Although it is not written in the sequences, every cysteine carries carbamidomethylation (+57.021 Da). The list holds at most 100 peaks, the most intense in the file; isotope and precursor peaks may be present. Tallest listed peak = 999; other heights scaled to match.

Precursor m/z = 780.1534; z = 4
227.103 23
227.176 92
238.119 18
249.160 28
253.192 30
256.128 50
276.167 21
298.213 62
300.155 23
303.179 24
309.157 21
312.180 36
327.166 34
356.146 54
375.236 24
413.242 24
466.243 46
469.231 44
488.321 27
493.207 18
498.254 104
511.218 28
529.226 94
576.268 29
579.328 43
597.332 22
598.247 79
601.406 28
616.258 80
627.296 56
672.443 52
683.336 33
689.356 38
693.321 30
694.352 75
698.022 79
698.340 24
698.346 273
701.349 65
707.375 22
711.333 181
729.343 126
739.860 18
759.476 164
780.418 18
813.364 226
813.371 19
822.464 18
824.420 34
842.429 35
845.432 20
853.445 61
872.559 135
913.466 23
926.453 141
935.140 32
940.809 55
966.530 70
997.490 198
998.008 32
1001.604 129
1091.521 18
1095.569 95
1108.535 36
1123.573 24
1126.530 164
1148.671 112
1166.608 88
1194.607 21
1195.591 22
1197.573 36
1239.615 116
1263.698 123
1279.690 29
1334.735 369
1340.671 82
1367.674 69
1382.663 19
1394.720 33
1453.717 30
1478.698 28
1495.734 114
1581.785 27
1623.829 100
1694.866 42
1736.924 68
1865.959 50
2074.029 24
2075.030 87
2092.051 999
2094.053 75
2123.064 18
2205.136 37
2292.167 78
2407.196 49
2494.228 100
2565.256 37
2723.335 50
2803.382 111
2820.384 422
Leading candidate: LALPGTASDSIPEEIKQQLEALDAEWHR [secure]
Calculated mass: 3116.5778 Da | Intensity explained: 54% | Cleavages seen: 23 of 27 | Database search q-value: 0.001 | Protein: ATPase RavA (ravA, A0A7H8UB54) | Location: 432-459 | Protein's organism: Enterobacter cloacae
Identified fragments: 227.103 is int(PE); 238.119 is int(PGT-H2O); 256.128 is int(PGT); 298.213 is b_3; 300.155 is int(ALD); 312.180 is y_2; 327.166 is int(PGTA); 356.146 is int(PEE); 469.231 is int(IPEE); 498.254 is y_3; 529.226 is int(PGTASD); 627.296 is y_4; 698.022 is y_17^3; 698.340 is y_5; 739.860 is y_12-NH3^2; 813.364 is y_6; 913.466 is b_10; 926.453 is y_7; 940.809 is y_25^3; 997.490 is y_8; 998.008 is y_16^2; 1126.530 is y_9; 1195.591 is y_20-NH3^2; 1239.615 is y_10; 1367.674 is y_11; 1394.720 is b_26-H2O^2; 1478.698 is y_12-NH3; 1495.734 is y_12; 1623.829 is y_13; 1736.924 is y_14; 1865.959 is y_15; 2074.029 is y_17-H2O; 2075.030 is y_17-NH3; 2092.051 is y_17; 2205.136 is y_18; 2292.167 is y_19; 2407.196 is y_20; 2494.228 is y_21; 2565.256 is y_22; 2723.335 is y_24; 2803.382 is y_25-NH3; 2820.384 is y_25

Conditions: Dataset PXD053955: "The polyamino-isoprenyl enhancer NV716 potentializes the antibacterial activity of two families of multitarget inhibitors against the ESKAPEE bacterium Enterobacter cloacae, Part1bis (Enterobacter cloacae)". Sample from Enterobacter cloacae. The sample: strain: ATCC 23355; material: cell lysate; extract: streptavidin enrichment of click-labelled proteins. The proteins underwent trypsin digestion. Analysis was carried out on Q Exactive Plus. Multiply charged fragments may be listed at their singly charged m/z, since the data were charge-deconvoluted.